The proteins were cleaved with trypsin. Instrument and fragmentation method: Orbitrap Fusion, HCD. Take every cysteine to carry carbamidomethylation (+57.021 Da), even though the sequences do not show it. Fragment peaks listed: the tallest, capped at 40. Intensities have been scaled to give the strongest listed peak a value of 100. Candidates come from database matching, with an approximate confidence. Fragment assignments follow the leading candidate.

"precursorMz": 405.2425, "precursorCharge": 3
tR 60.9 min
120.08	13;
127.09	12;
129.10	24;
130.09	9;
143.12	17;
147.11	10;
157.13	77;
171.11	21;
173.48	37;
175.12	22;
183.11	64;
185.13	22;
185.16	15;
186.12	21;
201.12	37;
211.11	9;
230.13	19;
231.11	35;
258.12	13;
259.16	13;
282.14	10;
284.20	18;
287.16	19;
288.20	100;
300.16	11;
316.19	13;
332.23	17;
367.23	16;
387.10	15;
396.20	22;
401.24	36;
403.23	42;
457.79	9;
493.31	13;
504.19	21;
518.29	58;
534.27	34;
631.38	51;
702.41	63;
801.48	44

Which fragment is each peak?
147.11: y1 +K, 332.23: y3 +GK, 518.29: y5 +GE, 631.38: y6 +L, 316.19: y6²⁺, 702.41: y7 +A, 801.48: y8 +V, 401.24: y8²⁺, 457.79: y9²⁺ +I, 493.31: y10²⁺ +A, 300.16: b3 +EVA, 129.10: y1-H2O, 130.09: y1-NH3, 211.11: b2-H2O, 282.14: b3-H2O, 201.12: a2, 284.20: int VAI

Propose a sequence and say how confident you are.
EVAIVALGEGKK, 0.99

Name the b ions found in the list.
b3.

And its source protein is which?
6-phosphogluconolactonase (CHLRE_01g034400v5, A0A2K3E6Y0), residues 303 to 314.

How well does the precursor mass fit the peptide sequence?
The mass error is -1.7 ppm, as the calculated m/z is 405.2432.

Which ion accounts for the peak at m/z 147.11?
The peak at m/z 147.11 is the ion y1, which here means the last residue (K), charge 1+.